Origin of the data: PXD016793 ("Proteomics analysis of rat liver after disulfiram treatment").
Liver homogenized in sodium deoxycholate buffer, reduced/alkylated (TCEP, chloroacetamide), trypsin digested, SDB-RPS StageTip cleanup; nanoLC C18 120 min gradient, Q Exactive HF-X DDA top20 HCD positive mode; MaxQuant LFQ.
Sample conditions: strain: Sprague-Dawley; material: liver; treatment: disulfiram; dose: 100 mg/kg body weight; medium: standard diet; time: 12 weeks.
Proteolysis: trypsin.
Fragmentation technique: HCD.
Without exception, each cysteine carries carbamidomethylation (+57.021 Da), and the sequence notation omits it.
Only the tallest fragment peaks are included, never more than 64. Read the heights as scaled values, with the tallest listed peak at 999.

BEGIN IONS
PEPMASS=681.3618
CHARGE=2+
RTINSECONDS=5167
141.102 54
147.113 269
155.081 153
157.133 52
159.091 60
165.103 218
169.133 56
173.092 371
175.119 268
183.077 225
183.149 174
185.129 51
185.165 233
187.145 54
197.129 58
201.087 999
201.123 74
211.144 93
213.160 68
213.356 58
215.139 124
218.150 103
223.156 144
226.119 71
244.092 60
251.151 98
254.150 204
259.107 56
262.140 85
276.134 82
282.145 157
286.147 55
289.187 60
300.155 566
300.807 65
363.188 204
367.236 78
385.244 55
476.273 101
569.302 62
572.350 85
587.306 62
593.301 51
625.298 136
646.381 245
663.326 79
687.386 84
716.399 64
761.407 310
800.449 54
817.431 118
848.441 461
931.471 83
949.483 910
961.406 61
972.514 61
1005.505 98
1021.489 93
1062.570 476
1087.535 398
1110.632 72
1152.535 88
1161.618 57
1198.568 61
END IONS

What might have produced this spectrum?
EAVITSN(+0.98)GLLTDK, probability 0.99

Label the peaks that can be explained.
201.087: b2
949.483: y9
300.155: b3
1062.570: y10
848.441: y8
173.092: a2
761.407: y7
147.113: y1
646.381: y6
185.165: VI-CO internal
183.077: b2-H2O
363.188: y3
282.145: b3-H2O
215.139: IT internal
476.273: y4
262.140: y2
931.471: y9-H2O
213.160: VI internal
197.129: IT-H2O internal
385.244: AVIT internal
187.145: IT-CO internal

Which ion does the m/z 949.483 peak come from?
The ion y9 gives the peak at m/z 949.483; it corresponds to the last 9 residues (TSNGLLTDK), charge 1+.

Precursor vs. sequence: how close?
Compared with the calculated m/z (681.3616), the error amounts to +0.3 ppm.

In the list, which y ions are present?
y1, y2, y3, y4, y6, y7, y8, y9 and y10.